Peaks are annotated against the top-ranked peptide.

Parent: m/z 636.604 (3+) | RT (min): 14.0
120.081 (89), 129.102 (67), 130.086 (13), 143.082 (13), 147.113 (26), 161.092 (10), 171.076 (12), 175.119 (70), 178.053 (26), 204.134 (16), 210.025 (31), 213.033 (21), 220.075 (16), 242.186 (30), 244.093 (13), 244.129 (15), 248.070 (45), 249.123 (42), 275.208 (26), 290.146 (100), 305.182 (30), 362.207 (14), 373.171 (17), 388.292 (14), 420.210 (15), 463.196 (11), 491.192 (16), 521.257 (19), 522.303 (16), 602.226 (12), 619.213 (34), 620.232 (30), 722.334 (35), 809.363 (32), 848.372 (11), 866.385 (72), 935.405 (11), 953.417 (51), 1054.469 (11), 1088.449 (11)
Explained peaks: 147.113 y1 +K | 204.134 y2 +G | 305.182 y3 +T | 420.210 y4 +D | 521.257 y5 +T | 722.334 y7 +SN | 809.363 y8 +S | 866.385 y9 +G | 953.417 y10 +S | 1054.469 y11 +T | 248.070 b2 +SC[Carbamidomethyl] | 491.192 b5 +SGV | 620.232 b6 +E | 129.102 y1-18 | 130.086 y1-17 | 848.372 y9-18 | 935.405 y10-18 | 602.226 b6-18 | 220.075 a2 | 463.196 a5 | 244.129 internal-SGV | 373.171 internal-SGVE | 120.081 imm. F
Top hit: SC[Carbamidomethyl]SGVEFSTSGSSNTDTGK [99%]
Elemental formula: C74H118N22O35S
Calculated mass: 1906.7851 Da
Intensity explained: 58%
Bonds covered: 13 of 18
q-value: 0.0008
Protein match: Non-selective voltage-gated ion channel VDAC2 (VDAC2, P45880)
Location: 46-64
Organism: Homo sapiens
Order taken from the database: S1-C2, S3-V5, F7-S8, S13-N14

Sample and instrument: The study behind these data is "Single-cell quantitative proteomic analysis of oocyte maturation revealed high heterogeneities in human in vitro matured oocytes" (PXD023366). Sample: Homo sapiens. Recorded for this sample: material: oocyte (single cell); time: germinal vesicle stage; treatment: none (immature). The sample was digested using trypsin. Instrument and fragmentation method: Q Exactive HF, HCD.